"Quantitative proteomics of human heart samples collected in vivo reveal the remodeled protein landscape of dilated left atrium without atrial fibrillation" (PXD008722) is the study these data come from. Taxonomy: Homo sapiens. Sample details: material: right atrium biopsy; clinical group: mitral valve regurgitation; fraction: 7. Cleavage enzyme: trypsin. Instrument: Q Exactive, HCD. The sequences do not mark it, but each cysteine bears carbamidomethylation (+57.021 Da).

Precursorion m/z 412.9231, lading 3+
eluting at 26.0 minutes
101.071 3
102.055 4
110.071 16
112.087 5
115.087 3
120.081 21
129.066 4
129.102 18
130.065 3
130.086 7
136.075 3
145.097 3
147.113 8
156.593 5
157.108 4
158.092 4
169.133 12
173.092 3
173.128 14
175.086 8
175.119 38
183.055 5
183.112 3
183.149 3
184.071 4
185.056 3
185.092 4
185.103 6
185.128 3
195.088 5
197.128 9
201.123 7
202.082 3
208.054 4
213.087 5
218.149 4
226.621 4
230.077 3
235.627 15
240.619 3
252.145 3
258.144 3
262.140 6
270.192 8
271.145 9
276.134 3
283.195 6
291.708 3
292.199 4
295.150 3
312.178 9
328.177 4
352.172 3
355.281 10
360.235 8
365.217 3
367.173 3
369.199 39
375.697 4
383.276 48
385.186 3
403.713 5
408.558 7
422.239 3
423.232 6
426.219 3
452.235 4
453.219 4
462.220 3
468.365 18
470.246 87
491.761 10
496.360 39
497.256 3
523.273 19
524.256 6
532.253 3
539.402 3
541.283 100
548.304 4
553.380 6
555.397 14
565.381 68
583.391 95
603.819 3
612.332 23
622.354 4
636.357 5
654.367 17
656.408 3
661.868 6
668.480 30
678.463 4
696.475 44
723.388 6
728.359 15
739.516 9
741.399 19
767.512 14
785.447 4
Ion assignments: [(175.12, "y1"), (312.18, "y2"), (156.59, "y2++"), (369.20, "y3"), (185.10, "y3++"), (470.25, "y4"), (235.63, "y4++"), (541.28, "y5"), (271.15, "y5++"), (654.37, "y6"), (741.40, "y7"), (270.19, "b2"), (383.28, "b3"), (496.36, "b4"), (583.39, "b5"), (292.20, "b5++"), (696.48, "b6"), (767.51, "b7"), (157.11, "y1-H2O"), (158.09, "y1-NH3"), (295.15, "y2-NH3"), (352.17, "y3-NH3"), (452.24, "y4-H2O"), (453.22, "y4-NH3"), (226.62, "y4-H2O++"), (523.27, "y5-H2O"), (524.26, "y5-NH3"), (262.14, "y5-H2O++"), (636.36, "y6-H2O"), (723.39, "y7-H2O"), (565.38, "b5-H2O"), (283.20, "b5-H2O++"), (678.46, "b6-H2O"), (355.28, "a3"), (468.37, "a4"), (555.40, "a5"), (668.48, "a6"), (739.52, "a7"), (145.10, "int AT-CO"), (173.09, "int AT"), (173.13, "int IS-CO"), (183.11, "int IS-H2O"), (185.13, "int LA"), (195.09, "int GH"), (201.12, "int IS"), (367.17, "int ATGH"), (110.07, "H immonium"), (112.09, "R-NH3 immonium")]
Call: RILISLATGHR, 99%
Molecular formula: C54H97N19O14
Matched intensity: 75%
Bonds covered: 9 of 10
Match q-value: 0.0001
Observed mass: 1235.747 Da